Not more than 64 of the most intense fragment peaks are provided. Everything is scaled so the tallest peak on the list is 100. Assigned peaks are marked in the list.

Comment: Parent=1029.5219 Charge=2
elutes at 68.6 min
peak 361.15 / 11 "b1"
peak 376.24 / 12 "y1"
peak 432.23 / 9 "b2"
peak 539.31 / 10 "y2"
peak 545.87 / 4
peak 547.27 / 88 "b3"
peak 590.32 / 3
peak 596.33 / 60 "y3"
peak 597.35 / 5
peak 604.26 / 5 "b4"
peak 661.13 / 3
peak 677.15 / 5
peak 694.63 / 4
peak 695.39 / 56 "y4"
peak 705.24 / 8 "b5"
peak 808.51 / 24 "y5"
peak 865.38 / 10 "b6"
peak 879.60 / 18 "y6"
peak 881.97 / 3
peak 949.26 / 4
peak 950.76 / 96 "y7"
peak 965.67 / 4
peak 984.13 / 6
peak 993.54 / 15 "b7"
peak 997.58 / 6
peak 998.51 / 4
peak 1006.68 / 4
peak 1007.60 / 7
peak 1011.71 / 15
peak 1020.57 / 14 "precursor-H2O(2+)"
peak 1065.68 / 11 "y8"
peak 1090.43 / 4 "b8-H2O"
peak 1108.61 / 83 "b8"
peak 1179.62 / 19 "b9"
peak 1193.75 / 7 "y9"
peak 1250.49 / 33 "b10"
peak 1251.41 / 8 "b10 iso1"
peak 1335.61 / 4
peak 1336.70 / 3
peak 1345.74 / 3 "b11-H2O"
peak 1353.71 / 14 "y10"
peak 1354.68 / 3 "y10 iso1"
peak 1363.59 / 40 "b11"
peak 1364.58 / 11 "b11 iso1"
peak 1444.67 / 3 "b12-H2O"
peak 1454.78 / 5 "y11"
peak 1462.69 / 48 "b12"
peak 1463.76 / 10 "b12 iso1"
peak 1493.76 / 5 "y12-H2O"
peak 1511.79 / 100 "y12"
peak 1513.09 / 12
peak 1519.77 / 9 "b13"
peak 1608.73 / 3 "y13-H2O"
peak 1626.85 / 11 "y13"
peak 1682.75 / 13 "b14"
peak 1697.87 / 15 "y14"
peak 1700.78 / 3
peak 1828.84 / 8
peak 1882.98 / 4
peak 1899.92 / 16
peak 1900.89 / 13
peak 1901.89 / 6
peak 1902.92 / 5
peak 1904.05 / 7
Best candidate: (tmt)-MADGTC(cam)QDAAIVGYK(tmt) (99%)
Mods: a TMT 6/10/11-plex tag on the N-terminus, carbamidomethylation on C6 and a TMT 6/10/11-plex tag on K15; Molecular formula: C82[13C]8H146N20[15N]2O28S2; Backbone bonds with an ion: 14 of 14; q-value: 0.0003; Source protein: Profilin-1 (PFN1, P07737); Organism: Homo sapiens; Neutral mass: 2057.029 Da; Cleavage: one end was not made by the enzyme

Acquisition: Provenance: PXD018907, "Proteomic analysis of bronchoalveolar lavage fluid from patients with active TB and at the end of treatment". The sample was taken from Homo sapiens. Recorded for this sample: material: bronchoalveolar lavage fluid supernatant; mixed groups: active TB pretreatment and end of treatment in one TMT set; extract: albumin and IgG depleted, C18 StageTip fractionated peptides; fraction: fraction 3. Peptides were generated by digestion with trypsin. Run on Orbitrap Fusion Lumos, fragmented with CID. Low-resolution MS/MS; allow 0.5 m/z on fragment masses.